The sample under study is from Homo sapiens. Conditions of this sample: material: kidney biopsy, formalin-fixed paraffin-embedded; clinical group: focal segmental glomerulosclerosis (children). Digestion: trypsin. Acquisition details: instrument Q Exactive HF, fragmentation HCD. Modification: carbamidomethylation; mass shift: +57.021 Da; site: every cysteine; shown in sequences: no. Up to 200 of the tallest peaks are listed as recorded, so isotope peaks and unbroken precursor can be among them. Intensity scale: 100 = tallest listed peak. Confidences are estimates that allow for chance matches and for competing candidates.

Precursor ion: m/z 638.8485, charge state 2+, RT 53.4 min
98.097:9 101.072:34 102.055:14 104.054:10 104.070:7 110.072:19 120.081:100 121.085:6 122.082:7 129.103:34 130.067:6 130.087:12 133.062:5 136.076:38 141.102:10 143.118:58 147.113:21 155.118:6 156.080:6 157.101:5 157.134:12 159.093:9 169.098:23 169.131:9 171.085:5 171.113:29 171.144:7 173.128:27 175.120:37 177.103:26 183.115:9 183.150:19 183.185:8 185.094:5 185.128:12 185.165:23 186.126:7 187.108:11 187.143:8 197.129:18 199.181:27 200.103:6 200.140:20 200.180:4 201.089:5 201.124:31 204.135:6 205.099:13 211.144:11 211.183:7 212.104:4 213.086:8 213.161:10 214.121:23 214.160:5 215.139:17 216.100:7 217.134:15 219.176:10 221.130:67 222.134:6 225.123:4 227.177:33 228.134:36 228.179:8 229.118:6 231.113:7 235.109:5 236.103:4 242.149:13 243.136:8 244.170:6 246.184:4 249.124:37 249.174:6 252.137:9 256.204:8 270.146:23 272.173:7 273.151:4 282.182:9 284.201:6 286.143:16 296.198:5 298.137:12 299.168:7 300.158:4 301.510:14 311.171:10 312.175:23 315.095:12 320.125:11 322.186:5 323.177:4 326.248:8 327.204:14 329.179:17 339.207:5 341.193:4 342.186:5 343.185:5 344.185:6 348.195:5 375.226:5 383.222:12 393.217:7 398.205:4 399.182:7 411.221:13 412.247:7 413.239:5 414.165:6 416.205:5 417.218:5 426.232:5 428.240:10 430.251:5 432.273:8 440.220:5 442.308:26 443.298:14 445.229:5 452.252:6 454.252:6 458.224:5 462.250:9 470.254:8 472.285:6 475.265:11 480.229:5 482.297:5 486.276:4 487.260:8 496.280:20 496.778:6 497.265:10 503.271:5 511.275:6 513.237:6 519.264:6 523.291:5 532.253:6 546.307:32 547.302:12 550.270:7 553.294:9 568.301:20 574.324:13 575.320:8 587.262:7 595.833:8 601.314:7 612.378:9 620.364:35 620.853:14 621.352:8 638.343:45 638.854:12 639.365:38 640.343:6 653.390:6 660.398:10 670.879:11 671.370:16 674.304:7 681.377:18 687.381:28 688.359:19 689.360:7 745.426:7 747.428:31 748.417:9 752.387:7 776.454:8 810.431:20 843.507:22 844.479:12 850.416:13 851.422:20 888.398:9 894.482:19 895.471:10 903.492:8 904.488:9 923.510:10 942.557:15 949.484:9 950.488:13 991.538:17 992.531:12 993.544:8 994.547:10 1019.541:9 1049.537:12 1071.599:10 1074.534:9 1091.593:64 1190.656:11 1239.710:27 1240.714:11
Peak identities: none made
Top candidate: none found
Measured neutral mass: 1275.682 Da